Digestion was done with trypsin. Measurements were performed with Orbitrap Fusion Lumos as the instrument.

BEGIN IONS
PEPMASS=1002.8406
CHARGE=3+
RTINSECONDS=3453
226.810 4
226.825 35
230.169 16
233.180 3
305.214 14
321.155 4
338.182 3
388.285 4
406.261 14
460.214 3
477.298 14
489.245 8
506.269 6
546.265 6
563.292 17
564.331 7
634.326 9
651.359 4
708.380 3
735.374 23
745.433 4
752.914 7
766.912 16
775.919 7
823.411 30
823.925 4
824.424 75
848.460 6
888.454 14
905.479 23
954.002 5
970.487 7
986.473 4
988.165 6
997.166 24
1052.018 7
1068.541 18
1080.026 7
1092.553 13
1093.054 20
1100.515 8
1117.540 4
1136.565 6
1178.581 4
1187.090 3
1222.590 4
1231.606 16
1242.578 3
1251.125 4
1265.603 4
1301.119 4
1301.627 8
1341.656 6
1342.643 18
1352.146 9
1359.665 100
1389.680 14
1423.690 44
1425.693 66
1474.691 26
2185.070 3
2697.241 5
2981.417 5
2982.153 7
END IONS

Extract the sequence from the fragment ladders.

The precursor at m/z 1002.8406, charge 3+, has a neutral mass of 3005.500 Da.

From the C-terminus, the y series, with water plus one proton (19.018) as its origin:
y2 338.182: +319.164 = a gap consistent with R + Y
y4 506.269: +168.087 = a gap consistent with A + P
y5 563.292: +57.023 = G
y6 634.326: +71.034 = A
y7 735.374: +101.048 = T
y8 848.460: +113.086 = L/I
y9 905.479: +57.019 = G
y10 1068.541: +163.062 = Y
y11 1231.606: +163.065 = Y
y12 1359.665: +128.059 = Q
y13 1474.691: +115.026 = possibly D
Delta (MH+ - last y): 1531.82 = a stretch that the mass alone does not identify

b series, reading in from the N-terminus, initial value a proton (1.007):
b1 406.261: +405.254 = T with the terminal +304.21
b2 477.298: +71.037 = A
b3 564.331: +87.033 = S
b4 651.359: +87.028 = S
b5 708.380: +57.021 = G
b6 823.411: +115.031 = D
b7 986.473: +163.062 = Y
b8 1100.515: +114.042 = N

Given the precursor mass, the b ion at 1100.515 and the y ion at 1474.691 break bonds that are 432.31 apart: K(+304.21)

That gives [TMTpro]-TASSGDYNK[TMTpro][gap 115.026]QYYGLTAG[gap 168.087][gap 319.164]; these steps do not settle the rest. Each L may be isoleucine.

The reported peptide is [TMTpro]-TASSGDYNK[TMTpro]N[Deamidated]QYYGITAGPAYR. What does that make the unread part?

Gap 115.026 -> N[Deamidated] (115.027)
Gap 168.087 -> PA (168.090)
Gap 319.164 -> YR (319.164)
Whole peptide: calculated 3005.502 Da, measured 3005.500.

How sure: very strong, 99%
Assignments: {"cleaved tag": 305.21, "y2-17": 321.16, "y2": 338.18, "b1": 406.26, "b2": 477.30, "y4-17": 489.25, "y4": 506.27, "y5-17": 546.27, "y5": 563.29, "b3": 564.33, "y6": 634.33, "b4": 651.36, "b5": 708.38, "y7": 735.37, "b9(2+)": 766.91, "b6": 823.41, "b10(2+)": 824.42, "y8": 848.46, "b11(2+)": 888.45, "y9": 905.48, "y14(2+)": 954.00, "b7": 986.47, "precursor-17(3+)": 997.17, "y10": 1068.54, "b14(2+)": 1080.03, "y16(2+)": 1092.55, "y16(2+) M+1": 1093.05, "b8": 1100.52, "b15(2+)": 1136.57, "y18(2+)": 1178.58, "b16(2+)": 1187.09, "y11": 1231.61, "b18(2+)": 1251.13, "y20(2+)": 1265.60, "y21(2+)": 1301.12, "y21(2+) M+1": 1301.63, "y12-18": 1341.66, "y12-17": 1342.64, "y12": 1359.67, "y13": 1474.69}